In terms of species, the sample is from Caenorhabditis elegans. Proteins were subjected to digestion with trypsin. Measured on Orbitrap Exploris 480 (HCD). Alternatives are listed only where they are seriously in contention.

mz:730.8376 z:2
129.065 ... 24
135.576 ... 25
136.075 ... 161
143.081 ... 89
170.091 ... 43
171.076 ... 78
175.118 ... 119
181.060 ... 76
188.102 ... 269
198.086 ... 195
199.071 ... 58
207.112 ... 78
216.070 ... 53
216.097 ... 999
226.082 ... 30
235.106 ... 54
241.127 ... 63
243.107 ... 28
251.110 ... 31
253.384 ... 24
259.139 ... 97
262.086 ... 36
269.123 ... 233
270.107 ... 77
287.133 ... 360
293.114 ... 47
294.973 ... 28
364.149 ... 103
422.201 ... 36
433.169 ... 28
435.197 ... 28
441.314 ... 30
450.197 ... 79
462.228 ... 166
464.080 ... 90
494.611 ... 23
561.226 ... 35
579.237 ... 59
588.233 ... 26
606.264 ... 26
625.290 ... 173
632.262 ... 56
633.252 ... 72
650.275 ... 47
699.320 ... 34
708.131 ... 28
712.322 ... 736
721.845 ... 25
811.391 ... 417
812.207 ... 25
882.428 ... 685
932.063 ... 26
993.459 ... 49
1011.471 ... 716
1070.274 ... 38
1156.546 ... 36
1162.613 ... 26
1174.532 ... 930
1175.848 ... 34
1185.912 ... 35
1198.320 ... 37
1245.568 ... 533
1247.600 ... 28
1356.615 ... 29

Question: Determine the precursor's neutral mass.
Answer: Neutral mass = 2 × (m/z − 1.00728) = 1459.661 Da.

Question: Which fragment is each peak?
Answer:
175.12	y1 +R
462.23	y4 +GTE
625.29	y5 +Y
712.32	y6 +S
811.39	y7 +V
882.43	y8 +A
1011.47	y9 +E
1174.53	y10 +Y
1245.57	y11 +A
216.10	b2 +NT
287.13	b3 +A
450.20	b4 +Y
579.24	b5 +E
650.28	b6 +A
993.46	y9-H2O
198.09	b2-H2O
199.07	b2-NH3
269.12	b3-H2O
270.11	b3-NH3
433.17	b4-NH3
561.23	b5-H2O
632.26	b6-H2O
633.25	b6-NH3
188.10	a2
259.14	a3
422.20	a4
207.11	AY-CO internal
235.11	AY internal
293.11	YE internal
364.15	AYE internal
136.08	Y immonium

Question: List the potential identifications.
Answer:
1) NTAYEAVSYGTER, 99%

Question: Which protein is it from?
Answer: Perilipin-1 homolog (plin-1, A8WHP8), residues 82 to 94.

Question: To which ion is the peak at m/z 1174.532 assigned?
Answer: The signal at m/z 1174.532 is annotated y10: the last 10 residues (YEAVSYGTER), charge 1+.